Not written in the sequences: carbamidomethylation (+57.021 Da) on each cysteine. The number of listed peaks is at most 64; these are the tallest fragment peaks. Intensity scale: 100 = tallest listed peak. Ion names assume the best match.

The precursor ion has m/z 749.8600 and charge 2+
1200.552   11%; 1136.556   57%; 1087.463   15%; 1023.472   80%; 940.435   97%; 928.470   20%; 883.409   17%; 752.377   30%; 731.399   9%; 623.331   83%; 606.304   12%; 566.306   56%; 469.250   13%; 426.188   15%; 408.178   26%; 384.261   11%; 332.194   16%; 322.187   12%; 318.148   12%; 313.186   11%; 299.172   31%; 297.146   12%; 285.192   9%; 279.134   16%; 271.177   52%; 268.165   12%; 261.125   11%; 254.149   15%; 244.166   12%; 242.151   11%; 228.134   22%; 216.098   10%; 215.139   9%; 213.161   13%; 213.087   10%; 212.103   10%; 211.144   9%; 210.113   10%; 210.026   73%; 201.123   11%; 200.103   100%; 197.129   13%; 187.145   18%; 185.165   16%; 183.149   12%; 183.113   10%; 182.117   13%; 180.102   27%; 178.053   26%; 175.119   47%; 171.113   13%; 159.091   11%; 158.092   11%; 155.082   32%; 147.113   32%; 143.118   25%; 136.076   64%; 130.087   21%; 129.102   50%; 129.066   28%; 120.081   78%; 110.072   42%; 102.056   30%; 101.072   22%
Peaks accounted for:
mz,ion
175.119,y1
322.187,y2
469.250,y3
566.306,y4
623.331,y5
752.377,y6
883.409,y7
940.435,y8
1087.463,y9
1200.552,y10
129.066,b2
200.103,b3
299.172,b4
158.092,y1-NH3
606.304,y5-NH3
1023.472,y9-CH4SO
1136.556,y10-CH4SO
101.072,a2
271.177,a4
228.134,int GAV
318.148,int LM[+15.9949]G
102.056,Imm-E
120.081,Imm-F
First choice: AGAVLM[+15.9949]GMEGPFFR (99%)
Calculated monoisotopic mass: 1497.7108 Da
Precursor mass error: -3.6 ppm
Intensity explained: 54%
Bonds covered: 12 of 13
Taxon: Homo sapiens
Stretches of unproven order: A1-G2

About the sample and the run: The sample was sourced from Homo sapiens. The sample: material: ejaculated spermatozoa. Peptides were generated by digestion with trypsin. Method used for fragmentation: HCD.